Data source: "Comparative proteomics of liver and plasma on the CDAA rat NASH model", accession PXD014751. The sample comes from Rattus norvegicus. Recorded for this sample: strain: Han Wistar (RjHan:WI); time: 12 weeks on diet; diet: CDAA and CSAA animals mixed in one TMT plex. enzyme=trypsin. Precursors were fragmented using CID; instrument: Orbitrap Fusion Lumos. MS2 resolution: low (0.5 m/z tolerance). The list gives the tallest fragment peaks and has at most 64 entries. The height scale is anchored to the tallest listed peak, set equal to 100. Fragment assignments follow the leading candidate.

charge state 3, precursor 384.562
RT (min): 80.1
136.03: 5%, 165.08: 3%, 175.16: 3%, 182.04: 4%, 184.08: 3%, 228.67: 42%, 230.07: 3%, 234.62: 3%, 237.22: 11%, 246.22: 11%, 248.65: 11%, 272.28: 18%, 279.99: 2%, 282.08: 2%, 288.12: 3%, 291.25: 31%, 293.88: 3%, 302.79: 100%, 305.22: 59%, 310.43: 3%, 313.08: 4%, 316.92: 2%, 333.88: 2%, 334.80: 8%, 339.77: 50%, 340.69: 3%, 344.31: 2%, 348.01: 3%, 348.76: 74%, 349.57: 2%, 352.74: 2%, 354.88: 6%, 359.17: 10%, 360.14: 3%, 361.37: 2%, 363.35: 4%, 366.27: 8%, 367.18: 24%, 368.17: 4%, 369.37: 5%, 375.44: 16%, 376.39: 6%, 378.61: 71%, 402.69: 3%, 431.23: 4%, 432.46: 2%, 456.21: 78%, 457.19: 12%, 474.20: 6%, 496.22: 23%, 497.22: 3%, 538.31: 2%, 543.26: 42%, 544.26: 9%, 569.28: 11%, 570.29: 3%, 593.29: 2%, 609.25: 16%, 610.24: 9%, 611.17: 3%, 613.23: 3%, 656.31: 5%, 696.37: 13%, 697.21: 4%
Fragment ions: 175.16 -> y1 +R | 288.12 -> y2 +L | 359.17 -> y3 +A | 456.21 -> y4 +P | 228.67 -> y4 2+ | 543.26 -> y5 +S | 272.28 -> y5 2+ | 656.31 -> y6 +L | 367.18 -> b1 +[TMT6plex]-H | 496.22 -> b2 +E | 248.65 -> b2 2+ | 609.25 -> b3 +L | 305.22 -> b3 2+ | 696.37 -> b4 +S | 348.76 -> b4 2+ | 339.77 -> b4-H2O 2+ | 378.61 -> p-H2O 3+ | 360.14 -> y3 isotope | 368.17 -> b1 isotope | 457.19 -> y4 isotope | 497.22 -> b2 isotope | 544.26 -> y5 isotope | 697.21 -> b4 isotope
Suggested sequence: [TMT6plex]-HELSPALR, near certain
Elemental formula: C48[13C]4H87N14[15N]O14
Calculated mass: 1150.6661 Da
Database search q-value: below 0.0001
Organism: Rattus norvegicus
Neutral mass: 1150.664 Da
Order not shown by the fragments: none